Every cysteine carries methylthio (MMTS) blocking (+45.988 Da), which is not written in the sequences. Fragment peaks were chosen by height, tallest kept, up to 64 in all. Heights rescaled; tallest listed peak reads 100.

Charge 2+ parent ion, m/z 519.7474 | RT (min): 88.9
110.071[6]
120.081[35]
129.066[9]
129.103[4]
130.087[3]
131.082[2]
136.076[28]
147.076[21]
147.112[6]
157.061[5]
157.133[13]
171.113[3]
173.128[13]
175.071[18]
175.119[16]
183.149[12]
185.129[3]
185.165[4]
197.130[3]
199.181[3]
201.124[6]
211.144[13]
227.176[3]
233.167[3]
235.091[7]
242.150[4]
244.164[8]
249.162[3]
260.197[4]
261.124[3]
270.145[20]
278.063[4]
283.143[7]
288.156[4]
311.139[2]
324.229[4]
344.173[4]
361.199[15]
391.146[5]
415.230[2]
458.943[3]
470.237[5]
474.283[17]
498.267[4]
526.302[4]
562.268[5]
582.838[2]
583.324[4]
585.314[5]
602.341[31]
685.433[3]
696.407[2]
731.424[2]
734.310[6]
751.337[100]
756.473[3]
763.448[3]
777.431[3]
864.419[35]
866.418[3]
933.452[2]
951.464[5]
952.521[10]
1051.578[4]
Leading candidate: SSLCQLWR
Estimated probability: 0.99
Elemental formula: C44H71N13O12S2 | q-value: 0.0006 | Protein match: AarF domain containing kinase 5 (Adck5, G3V9I7) | Location: 462-469 | Measured neutral mass: 1037.480 Da
Peaks accounted for: 147.076 = a(2) | 157.061 = b(2)-H2O | 173.128 = int SL-CO | 175.071 = b(2) | 175.119 = y(1) | 201.124 = int SL | 242.150 = int QL | 270.145 = b(3)-H2O | 278.063 = int CQ | 288.156 = b(3) | 344.173 = y(2)-NH3 | 361.199 = y(2) | 391.146 = int LCQ | 474.283 = y(3) | 585.314 = y(4)-NH3 | 602.341 = y(4) | 734.310 = y(5)-NH3 | 751.337 = y(5) | 864.419 = y(6) | 933.452 = y(7)-H2O | 951.464 = y(7)

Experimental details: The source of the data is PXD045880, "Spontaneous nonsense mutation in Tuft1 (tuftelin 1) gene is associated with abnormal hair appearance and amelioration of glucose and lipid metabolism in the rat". Species: Rattus norvegicus. Recorded for this sample: strain: BXH6 recombinant inbred; material: liver; genotype: Tuft1 nonsense mutant. Peptides were generated by digestion with trypsin. Peptides were fragmented with HCD and the spectra were recorded on Orbitrap Exploris 480.